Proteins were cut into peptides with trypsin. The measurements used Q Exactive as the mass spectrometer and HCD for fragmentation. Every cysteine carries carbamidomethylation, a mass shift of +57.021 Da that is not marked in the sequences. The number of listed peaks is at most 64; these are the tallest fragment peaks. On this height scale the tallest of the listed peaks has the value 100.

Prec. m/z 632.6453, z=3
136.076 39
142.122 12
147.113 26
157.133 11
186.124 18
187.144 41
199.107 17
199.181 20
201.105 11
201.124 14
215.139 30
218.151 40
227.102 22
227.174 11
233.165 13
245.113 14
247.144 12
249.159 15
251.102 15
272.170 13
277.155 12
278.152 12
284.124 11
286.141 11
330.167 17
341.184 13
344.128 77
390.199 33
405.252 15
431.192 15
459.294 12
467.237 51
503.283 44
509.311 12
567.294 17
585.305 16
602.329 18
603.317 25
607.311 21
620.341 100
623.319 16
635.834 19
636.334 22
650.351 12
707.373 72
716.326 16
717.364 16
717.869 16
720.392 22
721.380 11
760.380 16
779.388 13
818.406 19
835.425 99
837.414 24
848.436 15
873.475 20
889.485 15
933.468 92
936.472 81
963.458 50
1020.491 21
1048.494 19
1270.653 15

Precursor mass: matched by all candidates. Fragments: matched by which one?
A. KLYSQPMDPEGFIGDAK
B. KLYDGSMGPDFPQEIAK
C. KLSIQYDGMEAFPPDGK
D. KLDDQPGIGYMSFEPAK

KLYSQPMDPEGFIGDAK, labeled A.

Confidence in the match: 0.99
Annotated peaks: 147.113 is y_1 | 218.151 is y_2 | 390.199 is y_4 | 503.283 is y_5 | 650.351 is y_6 | 707.373 is y_7 | 933.468 is y_9 | 467.237 is y_9(2+) | 1048.494 is y_10 | 405.252 is b_3 | 620.341 is b_5 | 848.436 is b_7 | 963.458 is b_8 | 201.124 is y_2-NH3 | 818.406 is y_8-H2O | 602.329 is b_5-H2O | 603.317 is b_5-NH3 | 199.107 is internal-PE-CO | 227.102 is internal-PE | 249.159 is internal-LY-CO | 251.102 is internal-YS | 277.155 is internal-LY | 284.124 is internal-PEG | 286.141 is internal-IGD | 344.128 is internal-PMD | 431.192 is internal-PEGF | 136.076 is imm. Y